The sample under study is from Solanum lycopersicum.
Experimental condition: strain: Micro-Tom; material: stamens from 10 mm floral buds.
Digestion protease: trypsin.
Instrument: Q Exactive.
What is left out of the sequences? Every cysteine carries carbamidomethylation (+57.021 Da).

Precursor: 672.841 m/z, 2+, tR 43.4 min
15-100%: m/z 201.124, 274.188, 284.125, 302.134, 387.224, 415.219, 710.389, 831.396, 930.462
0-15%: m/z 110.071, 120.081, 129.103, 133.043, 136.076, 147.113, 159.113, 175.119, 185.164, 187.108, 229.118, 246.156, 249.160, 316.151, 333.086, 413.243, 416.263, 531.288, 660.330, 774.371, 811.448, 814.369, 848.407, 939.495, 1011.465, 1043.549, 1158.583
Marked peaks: 175.119 = y1+, 246.156 = y2+, 416.263 = y4+, 531.288 = y5+, 660.330 = y6+, 774.371 = y7+, 831.396 = y8+, 930.462 = y9+, 1043.549 = y10+, 1158.583 = y11+, 187.108 = b2+, 302.134 = b3+, 415.219 = b4+, 814.369 = y8-NH3+, 284.125 = b3-H2O+, 159.113 = a2+, 387.224 = a4+, 201.124 = int. DI-CO, 229.118 = int. DI, 316.151 = int. SDI
Proposed sequence: VSDIVGNEDAVAR
Certainty: 0.99
PTMs: none; Chemical formula: C55H93N17O22; Calculated mass: 1343.6681 Da; Share of listed intensity explained: 81%; Bond coverage: 10 of 12; Protein match: AAA+ ATPase domain-containing protein (A0A3Q7HVT6); Organism: Solanum lycopersicum; Neutral mass: 1343.667 Da; Order not fixed by the main ion series: V1-S2, A10-V11